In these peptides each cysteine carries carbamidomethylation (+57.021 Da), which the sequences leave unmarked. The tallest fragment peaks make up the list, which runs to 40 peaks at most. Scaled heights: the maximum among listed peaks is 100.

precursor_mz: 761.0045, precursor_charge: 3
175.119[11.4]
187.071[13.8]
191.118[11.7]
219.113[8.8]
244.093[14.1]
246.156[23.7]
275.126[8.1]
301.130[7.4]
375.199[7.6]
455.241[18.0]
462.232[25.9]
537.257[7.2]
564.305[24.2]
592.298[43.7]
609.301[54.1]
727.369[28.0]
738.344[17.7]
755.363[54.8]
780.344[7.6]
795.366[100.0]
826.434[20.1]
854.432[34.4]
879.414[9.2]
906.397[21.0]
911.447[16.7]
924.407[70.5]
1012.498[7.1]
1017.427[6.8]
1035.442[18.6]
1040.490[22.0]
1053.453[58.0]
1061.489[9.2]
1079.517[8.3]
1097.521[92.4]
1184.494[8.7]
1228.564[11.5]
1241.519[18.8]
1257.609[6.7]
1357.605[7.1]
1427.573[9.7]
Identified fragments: 175.12 -> y_1 +R; 246.16 -> y_2 +A; 375.20 -> y_3 +E; 462.23 -> y_4 +S; 609.30 -> y_5 +F; 738.34 -> y_6 +E; 795.37 -> y_7 +G; 924.41 -> y_8 +E; 1053.45 -> y_9 +E; 1184.49 -> y_10 +M; 1241.52 -> y_11 +G; 1427.57 -> y_13 +GE; 219.11 -> b_2 +AF; 455.24 -> b_4 +VH; 592.30 -> b_5 +H; 755.36 -> b_6 +Y; 854.43 -> b_7 +V; 911.45 -> b_8 +G; 1040.49 -> b_9 +E; 1097.52 -> b_10 +G; 1228.56 -> b_11 +M; 1357.61 -> b_12 +E; 906.40 -> y_8-H2O; 1035.44 -> y_9-H2O; 1079.52 -> b_10-H2O; 191.12 -> a_2; 564.31 -> a_5; 727.37 -> a_6; 826.43 -> a_7; 1012.50 -> a_9; 187.07 -> internal GE; 244.09 -> internal GEG; 275.13 -> internal HH; 301.13 -> internal HY; 537.26 -> internal VHHY
Proposed peptides:
* AFVHHYVGEGMEEGEFSEAR [firm, 99%]
PTMs: none | Formula: C100H141N27O33S | Calculated monoisotopic mass: 2279.9906 Da | Precursor mass error: +0.5 ppm | Matched intensity: 96% | Cleavages seen: 17 of 19 | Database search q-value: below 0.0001 | Residues whose order the peaks leave open: A1-F2, V3-H4

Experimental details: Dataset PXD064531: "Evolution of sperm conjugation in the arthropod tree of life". Experimental condition: organism: Cuerna striata; material: spermatostyles (pooled from several males); extract: SDS-PAGE gel slice, in-gel tryptic digest; fraction: gel slice 3. The peptides result from digestion with trypsin. Mass spectrometer used: Orbitrap Fusion Lumos.